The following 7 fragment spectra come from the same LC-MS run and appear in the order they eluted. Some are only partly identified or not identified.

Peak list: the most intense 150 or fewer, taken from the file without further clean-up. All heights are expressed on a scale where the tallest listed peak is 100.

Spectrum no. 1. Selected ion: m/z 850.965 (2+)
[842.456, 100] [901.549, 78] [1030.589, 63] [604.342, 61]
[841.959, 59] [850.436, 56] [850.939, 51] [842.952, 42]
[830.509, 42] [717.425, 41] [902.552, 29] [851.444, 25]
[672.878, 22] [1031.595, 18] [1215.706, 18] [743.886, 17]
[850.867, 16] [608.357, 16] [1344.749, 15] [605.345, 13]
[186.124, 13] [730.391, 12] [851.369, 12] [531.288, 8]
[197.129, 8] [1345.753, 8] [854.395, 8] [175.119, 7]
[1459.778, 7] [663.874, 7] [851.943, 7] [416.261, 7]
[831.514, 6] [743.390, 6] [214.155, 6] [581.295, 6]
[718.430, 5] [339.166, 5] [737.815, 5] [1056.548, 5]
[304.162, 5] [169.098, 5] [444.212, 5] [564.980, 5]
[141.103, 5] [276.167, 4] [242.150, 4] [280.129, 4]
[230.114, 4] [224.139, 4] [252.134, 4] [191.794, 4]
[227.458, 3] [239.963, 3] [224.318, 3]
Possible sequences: {"QLDEK[Carbamidomethyl]EALISQLTR": "fair"}
Peaks accounted for: y1 = 175.119, y2 = 276.167, y5 = 604.342, y6 = 717.425, y7 = 830.509, y8 = 901.549, y9 = 1030.589, y10 = 1215.706, y10 2+ = 608.357, y11 = 1344.749, y11 2+ = 672.878, y12 = 1459.778, y12 2+ = 730.391, b2 = 242.150, y11-H2O 2+ = 663.874, b2-H2O = 224.139, b3-H2O = 339.166, b7-NH3 = 854.395, a2 = 214.155, p-H2O 2+ = 841.959, p-NH3 2+ = 842.456, internal-EK[Carbamidomethyl]E = 444.212, y5 iso1 = 605.345, y6 iso1 = 718.430, y7 iso1 = 831.514, p-NH3 2+ iso1 = 842.952, y8 iso1 = 902.552, y9 iso1 = 1031.595, y11 iso1 = 1345.753

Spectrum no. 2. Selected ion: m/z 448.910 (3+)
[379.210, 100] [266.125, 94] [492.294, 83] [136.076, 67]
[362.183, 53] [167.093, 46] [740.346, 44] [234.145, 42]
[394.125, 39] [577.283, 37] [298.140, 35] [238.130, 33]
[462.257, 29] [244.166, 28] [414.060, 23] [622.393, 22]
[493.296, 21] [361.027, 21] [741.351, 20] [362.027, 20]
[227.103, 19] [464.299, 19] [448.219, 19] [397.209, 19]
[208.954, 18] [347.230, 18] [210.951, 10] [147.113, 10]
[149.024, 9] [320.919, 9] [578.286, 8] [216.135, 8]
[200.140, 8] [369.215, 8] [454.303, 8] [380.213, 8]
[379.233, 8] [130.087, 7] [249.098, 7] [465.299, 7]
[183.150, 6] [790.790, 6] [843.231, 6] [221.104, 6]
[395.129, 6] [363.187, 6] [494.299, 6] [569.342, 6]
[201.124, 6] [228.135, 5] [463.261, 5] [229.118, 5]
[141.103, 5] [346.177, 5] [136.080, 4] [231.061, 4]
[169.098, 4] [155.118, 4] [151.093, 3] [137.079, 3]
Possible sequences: {"[Carbamidomethyl]-HALIIYDDLSK": "tentative", "H[Carbamidomethyl]ALIIYDDLSK": "speculative"}
Peaks accounted for for the leading candidate: y1 = 147.113, y2 = 234.145, y3 = 347.230, y4 = 462.257, y5 = 577.283, y6 = 740.346, b2 = 266.125, b3 = 379.210, b4 = 492.294, y1-NH3 = 130.087, y2-H2O = 216.135, a1 = 167.093, a2 = 238.130, a4 = 464.299, internal-LS = 201.124, internal-DL = 229.118, internal-DD = 231.061, internal-YDD = 394.125, Y immonium = 136.076, Y immonium iso1 = 137.079, b3 iso1 = 380.213, internal-YDD iso1 = 395.129, y4 iso1 = 463.261, a4 iso1 = 465.299, b4 iso1 = 493.296, b4 iso2 = 494.299, y5 iso1 = 578.286, y6 iso1 = 741.351

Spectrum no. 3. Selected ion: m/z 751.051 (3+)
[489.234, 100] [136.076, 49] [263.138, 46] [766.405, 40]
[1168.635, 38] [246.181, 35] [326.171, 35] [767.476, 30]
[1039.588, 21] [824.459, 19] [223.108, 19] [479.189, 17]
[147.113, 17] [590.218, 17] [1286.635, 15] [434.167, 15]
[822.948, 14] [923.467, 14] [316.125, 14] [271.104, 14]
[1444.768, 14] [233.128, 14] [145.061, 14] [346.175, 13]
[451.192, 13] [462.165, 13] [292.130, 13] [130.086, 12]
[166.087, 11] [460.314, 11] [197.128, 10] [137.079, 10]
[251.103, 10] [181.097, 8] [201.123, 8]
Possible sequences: {"SGGNYQISYLENSAH[Carbamidomethyl]LTIVK": "fair"}
Peaks accounted for: y1 = 147.113, y2 = 246.181, y4 = 460.314, y6 = 767.476, y9 = 1039.588, y10 = 1168.635, y12 = 1444.768, y13 2+ = 766.405, y14 2+ = 822.948, b2 = 145.061, b4 = 316.125, b5 = 479.189, y1-NH3 = 130.086, b5-NH3 = 462.165, b6-NH3 = 590.218, a5 = 451.192, internal-IS = 201.123, internal-SY-CO = 223.108, internal-SY = 251.103, internal-YQ = 292.130, Y immonium = 136.076, Y immonium iso1 = 137.079

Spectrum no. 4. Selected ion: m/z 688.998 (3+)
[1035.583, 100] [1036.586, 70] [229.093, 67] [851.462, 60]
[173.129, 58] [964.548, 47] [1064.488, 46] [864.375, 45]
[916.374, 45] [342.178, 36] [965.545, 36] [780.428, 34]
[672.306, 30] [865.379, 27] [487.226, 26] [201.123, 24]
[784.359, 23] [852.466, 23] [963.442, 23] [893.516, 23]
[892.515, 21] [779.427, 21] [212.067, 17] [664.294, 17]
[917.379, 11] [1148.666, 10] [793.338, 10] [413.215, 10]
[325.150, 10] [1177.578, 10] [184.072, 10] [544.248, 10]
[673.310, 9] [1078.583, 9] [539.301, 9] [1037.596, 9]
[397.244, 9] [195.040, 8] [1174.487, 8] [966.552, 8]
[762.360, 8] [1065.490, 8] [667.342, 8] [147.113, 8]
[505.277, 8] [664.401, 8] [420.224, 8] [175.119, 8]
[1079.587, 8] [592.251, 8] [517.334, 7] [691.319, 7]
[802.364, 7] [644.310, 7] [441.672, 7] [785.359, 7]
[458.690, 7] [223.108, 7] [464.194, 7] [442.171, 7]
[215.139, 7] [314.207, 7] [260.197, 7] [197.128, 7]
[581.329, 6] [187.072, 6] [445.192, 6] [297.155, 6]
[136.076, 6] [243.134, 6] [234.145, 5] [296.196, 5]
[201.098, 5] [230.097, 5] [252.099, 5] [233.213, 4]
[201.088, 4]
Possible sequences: {"[Carbamidomethyl]-RSGEGQEDAGELDFSGLLK": "fair"}
Peaks accounted for: y1 = 147.113, y2 = 260.197, y5 = 517.334, y6 = 664.401, y7 = 779.427, y8 = 892.515, y10 = 1078.583, b4 = 487.226, b5 = 544.248, b6 = 672.306, b8 = 916.374, b8 2+ = 458.690, a6 = 644.310, b6 iso1 = 673.310, y8 iso1 = 893.516, b8 iso1 = 917.379, y10 iso1 = 1079.587

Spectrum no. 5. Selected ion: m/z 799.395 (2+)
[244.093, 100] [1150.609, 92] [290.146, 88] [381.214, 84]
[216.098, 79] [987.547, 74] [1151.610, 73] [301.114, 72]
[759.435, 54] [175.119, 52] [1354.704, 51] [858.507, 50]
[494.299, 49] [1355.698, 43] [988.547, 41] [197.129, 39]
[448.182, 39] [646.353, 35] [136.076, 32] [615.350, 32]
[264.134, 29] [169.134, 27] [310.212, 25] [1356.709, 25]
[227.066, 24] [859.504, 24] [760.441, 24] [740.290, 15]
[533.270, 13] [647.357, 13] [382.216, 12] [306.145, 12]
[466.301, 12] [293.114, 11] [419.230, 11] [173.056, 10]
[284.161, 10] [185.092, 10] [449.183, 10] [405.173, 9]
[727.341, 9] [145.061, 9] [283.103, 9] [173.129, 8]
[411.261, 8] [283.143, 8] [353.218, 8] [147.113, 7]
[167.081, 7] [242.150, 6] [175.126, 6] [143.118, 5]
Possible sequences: {"[Carbamidomethyl]-DAGFYEVILKDDR": "good"}
Molecular formula: C71H108N18O24; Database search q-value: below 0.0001; Protein match: Myomesin-1 (Myom1, Q62234); Protein's organism: Mus musculus; Order taken from the database: none
Peaks accounted for: y1 = 175.119, y2 = 290.146, y3 = 405.173, y4 = 533.270, y5 = 646.353, y6 = 759.435, y7 = 858.507, y8 = 987.547, y9 = 1150.609, y11 = 1354.704, b1 = 173.056, b2 = 244.093, b3 = 301.114, b4 = 448.182, b6 = 740.290, b3-H2O = 283.103, a1 = 145.061, a2 = 216.098, internal-YE = 293.114, Y immonium = 136.076, b4 iso1 = 449.183, y5 iso1 = 647.357, y6 iso1 = 760.441, y7 iso1 = 859.504, y8 iso1 = 988.547, y9 iso1 = 1151.610, y11 iso1 = 1355.698, y11 iso2 = 1356.709

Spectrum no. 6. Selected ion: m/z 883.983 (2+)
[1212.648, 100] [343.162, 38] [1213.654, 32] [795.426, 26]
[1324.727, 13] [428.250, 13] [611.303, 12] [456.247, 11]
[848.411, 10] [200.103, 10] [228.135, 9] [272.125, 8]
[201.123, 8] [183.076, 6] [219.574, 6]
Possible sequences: {"AK[Formyl]DIVPGDIVEIAVGDK": "speculative", "[Formyl]-AKDIVPGDIVEIAVGDK": "speculative"}
Peaks accounted for for the leading candidate: y12 = 1212.648, b2 = 228.135, b3 = 343.162, b4 = 456.247, a4 = 428.250, internal-K[Formyl]D = 272.125, internal-PGDIVE = 611.303, y12 iso1 = 1213.654

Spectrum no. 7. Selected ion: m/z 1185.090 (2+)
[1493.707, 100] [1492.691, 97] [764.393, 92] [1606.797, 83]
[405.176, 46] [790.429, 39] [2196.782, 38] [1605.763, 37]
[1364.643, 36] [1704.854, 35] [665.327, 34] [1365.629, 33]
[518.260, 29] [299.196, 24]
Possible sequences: {"AAFDIFVLGAEDGC[Carbamidomethyl]ISTK[Formyl]ELGK": "speculative"}
Peaks accounted for: y7 = 790.429, y12 = 1364.643, y14 = 1492.691, y15 = 1605.763, y16 = 1704.854, b4 = 405.176, b5 = 518.260, b6 = 665.327, b7 = 764.393, y14 iso1 = 1493.707

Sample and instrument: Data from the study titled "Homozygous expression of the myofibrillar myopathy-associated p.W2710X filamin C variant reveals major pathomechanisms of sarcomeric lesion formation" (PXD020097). Organism of origin: Mus musculus. Conditions of this sample: material: soleus muscle fiber sarcoplasm, laser-microdissected; extract: tryptic digest. The peptides result from digestion with trypsin. Recorded on Q Exactive.